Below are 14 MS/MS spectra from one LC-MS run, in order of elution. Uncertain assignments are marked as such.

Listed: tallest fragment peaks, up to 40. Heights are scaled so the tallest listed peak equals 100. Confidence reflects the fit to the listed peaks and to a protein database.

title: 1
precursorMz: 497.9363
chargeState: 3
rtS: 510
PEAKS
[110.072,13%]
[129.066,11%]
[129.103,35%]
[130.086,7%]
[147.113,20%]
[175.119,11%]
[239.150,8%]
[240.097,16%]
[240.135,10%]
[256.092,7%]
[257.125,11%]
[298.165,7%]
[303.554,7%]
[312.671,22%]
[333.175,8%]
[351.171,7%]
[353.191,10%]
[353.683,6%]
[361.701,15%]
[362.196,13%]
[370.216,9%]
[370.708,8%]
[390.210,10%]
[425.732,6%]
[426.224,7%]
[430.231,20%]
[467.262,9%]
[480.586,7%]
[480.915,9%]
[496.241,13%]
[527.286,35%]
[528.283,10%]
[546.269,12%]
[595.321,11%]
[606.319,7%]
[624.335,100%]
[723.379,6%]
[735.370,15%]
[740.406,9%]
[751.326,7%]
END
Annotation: nothing assigned
Putative IDs: none found

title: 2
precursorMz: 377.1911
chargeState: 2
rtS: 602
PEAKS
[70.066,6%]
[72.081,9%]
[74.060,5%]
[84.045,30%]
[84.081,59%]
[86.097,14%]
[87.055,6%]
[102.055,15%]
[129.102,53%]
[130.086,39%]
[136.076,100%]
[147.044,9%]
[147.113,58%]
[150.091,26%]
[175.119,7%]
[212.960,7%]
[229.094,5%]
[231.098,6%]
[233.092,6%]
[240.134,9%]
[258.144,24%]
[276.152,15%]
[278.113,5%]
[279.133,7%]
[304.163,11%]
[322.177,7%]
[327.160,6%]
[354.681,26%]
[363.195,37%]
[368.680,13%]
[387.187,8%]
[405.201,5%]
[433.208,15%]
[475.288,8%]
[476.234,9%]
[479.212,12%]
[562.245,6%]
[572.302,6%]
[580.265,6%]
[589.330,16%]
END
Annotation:
mz,ion
175.119,y1+ +R
405.201,b4+
433.208,y4-NH3+
387.187,b4-H2O+
74.060,a1+
276.152,a3+
368.680,precursor-NH3++
Putative IDs:
1. TTTTSSR | doubtful

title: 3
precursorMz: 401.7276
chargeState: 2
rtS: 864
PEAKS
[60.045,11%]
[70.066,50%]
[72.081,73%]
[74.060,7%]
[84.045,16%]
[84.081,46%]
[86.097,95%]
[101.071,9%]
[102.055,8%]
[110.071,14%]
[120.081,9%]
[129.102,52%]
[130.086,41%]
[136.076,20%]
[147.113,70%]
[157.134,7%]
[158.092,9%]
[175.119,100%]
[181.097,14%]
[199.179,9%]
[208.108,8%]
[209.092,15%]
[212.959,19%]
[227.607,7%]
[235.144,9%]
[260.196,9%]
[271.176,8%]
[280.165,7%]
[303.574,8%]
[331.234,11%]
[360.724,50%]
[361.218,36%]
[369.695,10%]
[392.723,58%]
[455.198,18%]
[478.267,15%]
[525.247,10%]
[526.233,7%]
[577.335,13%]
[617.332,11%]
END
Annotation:
mz,ion
147.113,y1+ +K
260.196,y2+ +I
331.234,y3+ +A
478.267,y4+ +M[Oxidation]
577.335,y5+ +V
129.102,y1-H2O+
130.086,y1-NH3+
208.108,b2-H2O+
209.092,b2-NH3+
455.198,b4-NH3+
525.247,b5-H2O+
526.233,b5-NH3+
101.071,a1+
392.723,precursor-H2O++
70.066,immonium P
72.081,immonium V
84.045,immonium Q-NH3
84.081,immonium K-NH3
86.097,immonium L/I
Putative IDs:
1. QPVM[Oxidation]AIK | fairly confident
PTMs: oxidation on M4 | Monoisotopic mass: 801.4419 Da | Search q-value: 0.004

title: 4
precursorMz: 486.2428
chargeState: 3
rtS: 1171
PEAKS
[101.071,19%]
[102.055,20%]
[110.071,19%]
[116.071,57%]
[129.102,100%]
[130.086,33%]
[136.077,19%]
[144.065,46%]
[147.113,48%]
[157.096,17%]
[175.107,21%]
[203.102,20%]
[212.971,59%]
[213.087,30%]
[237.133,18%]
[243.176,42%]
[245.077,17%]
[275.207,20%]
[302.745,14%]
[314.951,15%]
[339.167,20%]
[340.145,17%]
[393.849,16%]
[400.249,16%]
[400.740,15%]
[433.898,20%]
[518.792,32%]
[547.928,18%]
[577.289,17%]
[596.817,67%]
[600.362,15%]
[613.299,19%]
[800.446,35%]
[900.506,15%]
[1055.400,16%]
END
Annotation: nothing assigned
Putative IDs: no peptide assigned

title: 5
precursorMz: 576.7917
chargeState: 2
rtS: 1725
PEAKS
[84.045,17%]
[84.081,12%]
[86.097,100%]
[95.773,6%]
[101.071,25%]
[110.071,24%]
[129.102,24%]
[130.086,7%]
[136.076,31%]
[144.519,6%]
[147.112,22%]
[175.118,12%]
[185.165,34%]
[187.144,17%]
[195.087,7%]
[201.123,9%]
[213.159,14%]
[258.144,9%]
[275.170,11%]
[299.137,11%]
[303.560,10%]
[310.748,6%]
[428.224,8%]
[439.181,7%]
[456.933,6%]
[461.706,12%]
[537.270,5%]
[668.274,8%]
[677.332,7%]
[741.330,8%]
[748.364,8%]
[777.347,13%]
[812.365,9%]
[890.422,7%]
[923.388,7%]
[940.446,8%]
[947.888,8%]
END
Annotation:
mz,ion
147.112,y1+ +K
275.170,y2+ +Q
537.270,y4+ +FD
741.330,y6+ +GM[Oxidation]
812.365,y7+ +A
213.159,b2+ +VI
129.102,y1-H2O+
130.086,y1-NH3+
258.144,y2-NH3+
748.364,y7-CH4SO+
923.388,y8-NH3+
461.706,y8-H2O++
185.165,a2+
84.045,immonium Q-NH3
84.081,immonium K-NH3
86.097,immonium L/I
101.071,immonium Q
Putative IDs:
1. VIQAGM[Oxidation]FDQK | fairly confident
PTMs: oxidation on M6 | Monoisotopic mass: 1151.5645 Da | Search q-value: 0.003

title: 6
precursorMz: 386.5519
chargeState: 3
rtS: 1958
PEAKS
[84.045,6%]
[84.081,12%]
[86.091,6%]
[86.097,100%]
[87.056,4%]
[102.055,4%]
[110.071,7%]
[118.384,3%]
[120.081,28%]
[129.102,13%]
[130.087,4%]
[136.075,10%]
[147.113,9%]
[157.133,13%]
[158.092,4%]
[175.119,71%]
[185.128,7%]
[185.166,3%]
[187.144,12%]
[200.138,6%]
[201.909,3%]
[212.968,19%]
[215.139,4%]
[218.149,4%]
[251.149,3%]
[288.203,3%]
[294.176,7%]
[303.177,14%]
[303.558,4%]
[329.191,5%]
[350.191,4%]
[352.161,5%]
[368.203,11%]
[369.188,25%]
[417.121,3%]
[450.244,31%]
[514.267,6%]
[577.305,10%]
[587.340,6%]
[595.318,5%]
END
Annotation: nothing assigned
Putative IDs: none found

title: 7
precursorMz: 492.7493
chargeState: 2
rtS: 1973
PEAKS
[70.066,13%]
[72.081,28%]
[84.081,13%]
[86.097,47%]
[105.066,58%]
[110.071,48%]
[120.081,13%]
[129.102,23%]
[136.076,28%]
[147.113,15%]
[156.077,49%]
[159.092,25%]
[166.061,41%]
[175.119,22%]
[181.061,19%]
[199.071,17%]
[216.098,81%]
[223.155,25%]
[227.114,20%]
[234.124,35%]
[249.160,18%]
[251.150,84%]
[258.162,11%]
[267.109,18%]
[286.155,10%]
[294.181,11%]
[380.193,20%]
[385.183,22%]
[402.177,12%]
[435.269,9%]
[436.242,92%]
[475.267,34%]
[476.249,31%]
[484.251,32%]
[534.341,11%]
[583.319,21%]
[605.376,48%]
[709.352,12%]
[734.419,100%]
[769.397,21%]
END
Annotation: nothing assigned
Putative IDs: not identified
Several fragments fit a peptide of similar m/z: LHEAVFLR, charge 2, m/z 492.78; its peaks: y1+ 175.119, b2+ 251.150, b3+ 380.193, y3+ 435.269, y4+ 534.341, y5+ 605.376, y6+ 734.419

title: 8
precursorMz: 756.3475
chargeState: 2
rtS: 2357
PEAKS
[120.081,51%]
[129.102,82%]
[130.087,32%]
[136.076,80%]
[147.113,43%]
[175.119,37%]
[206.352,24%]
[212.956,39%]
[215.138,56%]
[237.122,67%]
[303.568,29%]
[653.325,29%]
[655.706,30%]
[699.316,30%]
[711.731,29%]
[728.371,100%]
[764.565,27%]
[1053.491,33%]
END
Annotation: nothing assigned
Putative IDs: unassigned

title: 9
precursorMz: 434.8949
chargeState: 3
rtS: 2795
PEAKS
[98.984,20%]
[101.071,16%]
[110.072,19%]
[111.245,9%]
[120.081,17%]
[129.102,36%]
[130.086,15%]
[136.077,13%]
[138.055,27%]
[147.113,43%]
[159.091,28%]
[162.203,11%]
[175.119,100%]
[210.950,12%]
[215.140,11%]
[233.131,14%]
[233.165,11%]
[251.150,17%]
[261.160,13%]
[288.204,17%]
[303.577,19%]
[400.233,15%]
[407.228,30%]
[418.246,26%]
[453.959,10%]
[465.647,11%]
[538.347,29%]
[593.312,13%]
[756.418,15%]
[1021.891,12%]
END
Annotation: nothing assigned
Putative IDs: unassigned

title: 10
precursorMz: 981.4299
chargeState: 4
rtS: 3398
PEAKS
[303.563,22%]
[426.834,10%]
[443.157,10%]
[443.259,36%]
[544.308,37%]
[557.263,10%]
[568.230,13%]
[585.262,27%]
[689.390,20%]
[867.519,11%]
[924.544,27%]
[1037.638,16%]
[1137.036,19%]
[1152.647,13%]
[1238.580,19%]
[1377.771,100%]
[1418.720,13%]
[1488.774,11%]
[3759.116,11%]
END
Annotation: nothing assigned
Putative IDs: unknown
Several fragments fit a peptide of similar m/z: VNAGDQPGADLGPLITPQAK, charge 2, m/z 981.52; its peaks: y4+ 443.259, y5+ 544.308, b6+ 585.262, y10+ 1037.638, y14+ 1377.771, b15+ 1418.720

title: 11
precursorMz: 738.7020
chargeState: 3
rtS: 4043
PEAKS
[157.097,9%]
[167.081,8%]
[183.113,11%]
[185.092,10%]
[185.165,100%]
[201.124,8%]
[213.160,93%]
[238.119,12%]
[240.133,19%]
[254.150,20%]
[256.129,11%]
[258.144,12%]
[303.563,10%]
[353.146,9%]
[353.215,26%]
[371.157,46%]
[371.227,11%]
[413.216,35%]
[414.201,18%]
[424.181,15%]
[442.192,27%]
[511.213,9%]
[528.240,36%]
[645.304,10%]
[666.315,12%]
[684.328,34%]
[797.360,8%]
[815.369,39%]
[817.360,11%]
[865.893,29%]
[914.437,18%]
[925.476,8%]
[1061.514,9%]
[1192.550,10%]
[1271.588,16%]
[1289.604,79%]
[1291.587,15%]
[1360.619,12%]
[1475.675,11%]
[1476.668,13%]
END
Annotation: nothing assigned
Putative IDs: no peptide assigned

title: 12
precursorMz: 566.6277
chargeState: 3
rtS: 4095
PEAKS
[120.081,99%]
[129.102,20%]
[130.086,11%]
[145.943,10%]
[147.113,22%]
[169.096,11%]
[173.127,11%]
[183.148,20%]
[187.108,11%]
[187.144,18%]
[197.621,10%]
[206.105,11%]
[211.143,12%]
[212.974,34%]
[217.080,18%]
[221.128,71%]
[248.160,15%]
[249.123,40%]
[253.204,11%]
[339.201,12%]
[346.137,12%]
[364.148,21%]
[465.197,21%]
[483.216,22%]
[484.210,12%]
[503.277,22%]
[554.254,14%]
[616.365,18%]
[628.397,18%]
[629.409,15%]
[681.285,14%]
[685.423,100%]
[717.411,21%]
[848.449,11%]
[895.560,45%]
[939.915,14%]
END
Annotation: nothing assigned
Putative IDs: no reliable match

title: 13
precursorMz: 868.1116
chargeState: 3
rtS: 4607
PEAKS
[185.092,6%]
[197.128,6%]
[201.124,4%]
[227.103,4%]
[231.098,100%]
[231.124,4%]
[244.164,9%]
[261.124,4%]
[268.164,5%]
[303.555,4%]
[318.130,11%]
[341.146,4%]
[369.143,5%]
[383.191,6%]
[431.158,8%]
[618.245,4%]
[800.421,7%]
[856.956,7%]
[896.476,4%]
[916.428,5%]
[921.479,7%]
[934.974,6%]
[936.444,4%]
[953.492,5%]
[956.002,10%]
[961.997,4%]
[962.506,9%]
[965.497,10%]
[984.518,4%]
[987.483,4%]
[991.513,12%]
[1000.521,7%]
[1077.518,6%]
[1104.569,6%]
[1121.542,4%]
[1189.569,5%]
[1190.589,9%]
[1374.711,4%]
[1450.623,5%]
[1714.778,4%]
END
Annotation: nothing assigned
Putative IDs: unidentified

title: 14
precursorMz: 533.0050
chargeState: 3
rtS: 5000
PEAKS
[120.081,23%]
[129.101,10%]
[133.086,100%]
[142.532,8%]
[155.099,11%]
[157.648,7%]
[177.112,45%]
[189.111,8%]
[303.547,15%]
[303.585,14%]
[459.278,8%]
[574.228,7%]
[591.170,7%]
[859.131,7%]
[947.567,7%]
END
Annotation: nothing assigned
Putative IDs: unknown

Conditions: The sample was obtained from Bos taurus. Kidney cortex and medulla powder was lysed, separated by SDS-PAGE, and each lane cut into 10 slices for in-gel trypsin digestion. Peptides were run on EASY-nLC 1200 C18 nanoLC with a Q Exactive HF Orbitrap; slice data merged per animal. Sample conditions: strain: German Holstein; material: kidney cortex and medulla; medium: total mixed ration, 15% crude protein. Digested with trypsin. Instrument for these spectra: Q Exactive HF.